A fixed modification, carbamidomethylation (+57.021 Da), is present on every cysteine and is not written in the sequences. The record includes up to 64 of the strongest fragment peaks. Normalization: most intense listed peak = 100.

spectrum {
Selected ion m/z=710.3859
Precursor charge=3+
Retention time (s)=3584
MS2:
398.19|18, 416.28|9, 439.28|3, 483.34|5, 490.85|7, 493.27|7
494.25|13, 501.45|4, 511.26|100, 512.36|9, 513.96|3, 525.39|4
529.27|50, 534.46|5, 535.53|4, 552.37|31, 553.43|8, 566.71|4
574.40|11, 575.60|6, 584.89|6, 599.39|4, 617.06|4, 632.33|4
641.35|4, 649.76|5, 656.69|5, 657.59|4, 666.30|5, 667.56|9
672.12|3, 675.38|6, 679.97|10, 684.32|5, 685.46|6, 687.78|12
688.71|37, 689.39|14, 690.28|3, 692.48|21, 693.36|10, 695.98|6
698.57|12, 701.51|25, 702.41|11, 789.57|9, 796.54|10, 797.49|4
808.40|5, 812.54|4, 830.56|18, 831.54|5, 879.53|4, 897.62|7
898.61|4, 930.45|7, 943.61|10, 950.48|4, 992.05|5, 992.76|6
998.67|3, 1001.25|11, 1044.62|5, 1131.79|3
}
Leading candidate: RNPALPFTTSTLQQEAARK
ID confidence: 0.99
Modifications: none
Monoisotopic mass: 2128.1389 Da
Bond coverage: 11 of 18
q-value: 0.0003
Taxon: Bacillus subtilis
What each peak is: 552.37 b5 | 830.56 y7 | 702.41 y6 | 574.40 y5 | 943.61 y8 | 796.54 b7 | 667.56 y12^2+ | 789.57 y14^2+ | 553.43 b5 M+1 | 897.62 b8 | 685.46 y6-NH3 | 831.54 y7 M+1 | 1044.62 y9 | 992.05 b18^2+ | 879.53 b8-H2O | 812.54 y7-H2O | 617.06 y11^2+ | 898.61 b8 M+1 | 797.49 b7 M+1 | 998.67 b9 | 1131.79 y10 | 439.28 b4

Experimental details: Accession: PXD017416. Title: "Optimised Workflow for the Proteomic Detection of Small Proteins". Species of origin: Bacillus subtilis subsp. subtilis str. 168. Recorded for this sample: strain: 168 trp+; material: cells; extract: Lys-C digest; method: LTQ Orbitrap Elite, CID. Ion dissociation was performed by CID. Fragment masses are of low resolution, good to about 0.5 m/z.